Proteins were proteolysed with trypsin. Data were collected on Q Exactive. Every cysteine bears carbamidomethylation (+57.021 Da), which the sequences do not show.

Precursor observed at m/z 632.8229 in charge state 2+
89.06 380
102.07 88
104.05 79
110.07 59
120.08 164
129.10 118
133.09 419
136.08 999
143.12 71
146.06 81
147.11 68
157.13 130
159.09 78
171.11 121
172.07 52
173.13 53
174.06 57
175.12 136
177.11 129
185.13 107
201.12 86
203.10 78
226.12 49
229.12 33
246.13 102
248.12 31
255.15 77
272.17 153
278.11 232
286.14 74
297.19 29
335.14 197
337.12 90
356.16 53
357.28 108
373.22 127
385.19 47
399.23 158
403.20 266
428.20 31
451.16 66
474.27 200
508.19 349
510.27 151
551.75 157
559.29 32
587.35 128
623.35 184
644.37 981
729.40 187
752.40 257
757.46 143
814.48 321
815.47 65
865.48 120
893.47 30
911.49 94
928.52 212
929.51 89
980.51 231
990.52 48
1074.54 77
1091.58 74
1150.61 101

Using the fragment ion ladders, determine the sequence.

The precursor sits at m/z 632.8229 with charge 2+, so the neutral mass is 1263.631 Da.

The y-ion series, read from the C-terminus, with a start of 19.018 (water plus a proton):
y1 175.12: +156.10 = R
y2 272.17: +97.05 = P
y3 373.22: +101.05 = T
y4 474.27: +101.05 = T
y5 587.35: +113.08 = L/I
y6 644.37: +57.02 = G
y7 757.46: +113.09 = L/I
y8 814.48: +57.02 = G
y9 928.52: +114.04 = N
y10 1091.58: +163.06 = Y
What remains between the final y ion and the whole peptide (MH+)? 173.06 = M with the terminal +42.01

In the b series, reading runs from the N-terminus and begins at a proton (1.007):
b1 174.06: +173.05 = M with the terminal +42.01
b2 337.12: +163.06 = Y
b3 451.16: +114.04 = N
b4 508.19: +57.03 = G

Result: (+42.01)-MYNGIGLTTPR, 1263.628 Da (calculated). The masses do not tell L from I, so that choice is not read from the ladders.

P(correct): 99%
Annotation:
* 104.05 = imm M
* 136.08 = imm Y
* 143.12 = int(GI-CO)
* 146.06 = a1
* 171.11 = int(GI)
* 172.07 = int(NG)
* 174.06 = b1
* 175.12 = y1
* 203.10 = int(TT)
* 255.15 = y2-NH3
* 272.17 = y2
* 278.11 = int(YN)
* 335.14 = int(YNG)
* 337.12 = b2
* 373.22 = y3
* 399.23 = y8-NH3++
* 451.16 = b3
* 474.27 = y4
* 508.19 = b4
* 587.35 = y5
* 644.37 = y6
* 757.46 = y7
* 814.48 = y8
* 911.49 = y9-NH3
* 928.52 = y9
* 1091.58 = y10